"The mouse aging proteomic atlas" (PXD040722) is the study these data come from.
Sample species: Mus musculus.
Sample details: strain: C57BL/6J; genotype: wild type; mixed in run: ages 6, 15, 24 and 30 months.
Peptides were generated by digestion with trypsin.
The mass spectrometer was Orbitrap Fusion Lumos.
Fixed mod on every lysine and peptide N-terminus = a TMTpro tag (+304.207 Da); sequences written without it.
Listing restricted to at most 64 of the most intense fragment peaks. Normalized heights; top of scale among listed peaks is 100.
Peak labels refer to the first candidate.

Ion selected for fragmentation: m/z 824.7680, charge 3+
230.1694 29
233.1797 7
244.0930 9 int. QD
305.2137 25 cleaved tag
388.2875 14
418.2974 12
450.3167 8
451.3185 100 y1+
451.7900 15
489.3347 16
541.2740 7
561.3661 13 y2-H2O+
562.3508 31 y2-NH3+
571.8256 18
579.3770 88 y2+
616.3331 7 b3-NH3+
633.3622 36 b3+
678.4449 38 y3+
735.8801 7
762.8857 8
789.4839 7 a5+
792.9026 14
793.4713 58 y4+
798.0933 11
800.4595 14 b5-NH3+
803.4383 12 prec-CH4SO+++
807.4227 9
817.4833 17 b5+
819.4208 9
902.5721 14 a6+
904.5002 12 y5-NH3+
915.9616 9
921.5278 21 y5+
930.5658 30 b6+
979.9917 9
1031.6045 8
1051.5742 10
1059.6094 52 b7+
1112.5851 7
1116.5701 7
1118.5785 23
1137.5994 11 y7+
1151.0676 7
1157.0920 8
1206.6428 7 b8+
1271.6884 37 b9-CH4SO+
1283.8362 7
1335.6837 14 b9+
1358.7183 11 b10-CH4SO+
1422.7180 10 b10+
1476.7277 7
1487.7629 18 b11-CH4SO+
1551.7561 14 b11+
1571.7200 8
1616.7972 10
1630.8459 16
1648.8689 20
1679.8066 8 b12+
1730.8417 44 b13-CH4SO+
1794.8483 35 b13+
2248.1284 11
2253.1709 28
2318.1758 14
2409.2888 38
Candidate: RGDALIEM[Oxidation]ESEQDVQK
Conf.: 99%
Also possible: none found
Elemental formula: C91[13C]14H176N24[15N]4O37S; Error: -0.1 ppm; Matched intensity: 65%; Bonds covered: 12 of 15; Protein match: G-rich sequence factor 1 (Grsf1, Q8C5Q4); Precursor neutral mass: 2471.282 Da; Stretches of unproven order: R1-D3, A4-L5